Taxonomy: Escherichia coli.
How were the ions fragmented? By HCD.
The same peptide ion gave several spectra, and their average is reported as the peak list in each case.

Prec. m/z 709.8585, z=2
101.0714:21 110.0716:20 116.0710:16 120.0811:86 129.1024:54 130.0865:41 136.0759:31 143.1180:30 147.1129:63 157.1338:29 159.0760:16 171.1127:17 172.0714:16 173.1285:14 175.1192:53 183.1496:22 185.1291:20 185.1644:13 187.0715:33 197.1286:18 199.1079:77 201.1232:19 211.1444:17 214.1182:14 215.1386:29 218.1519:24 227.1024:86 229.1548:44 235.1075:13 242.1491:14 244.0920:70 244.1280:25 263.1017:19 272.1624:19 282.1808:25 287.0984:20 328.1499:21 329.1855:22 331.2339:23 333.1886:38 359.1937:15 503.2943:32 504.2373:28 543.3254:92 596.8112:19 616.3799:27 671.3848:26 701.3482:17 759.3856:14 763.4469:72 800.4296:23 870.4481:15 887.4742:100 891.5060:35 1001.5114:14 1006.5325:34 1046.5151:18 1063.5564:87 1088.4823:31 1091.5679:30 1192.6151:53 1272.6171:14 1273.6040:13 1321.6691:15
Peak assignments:
ion	m/z
y1 +K	147.1129
y2 +A	218.1519
y3 +L	331.2339
y8	887.4742
y10 +GF	1091.5679
y11 +T	1192.6151
y11++	596.8112
y12 +E	1321.6691
b2 +PE	227.1024
b3 +T	328.1499
b10	1088.4823
b12 +LA	1272.6171
y1-H2O	129.1024
y1-NH3	130.0865
y2-NH3	201.1232
y8-NH3	870.4481
a2	199.1079
p-NH3++	701.3482
immonium F	120.0811
b12 13C	1273.6040
Putative IDs:
  PETGFPMRGDLAK: 0.99
Modified residues: none; Chemical formula: C62H99N17O19S; Monoisotopic mass: 1417.7024 Da; Share of listed intensity explained: 39%; Cleavages seen: 7 of 12; Source protein: Isoleucine--tRNA ligase (ileS, P00956); Location: 11-23; Species: Escherichia coli; Order taken from the database: G4-F5, P6-D10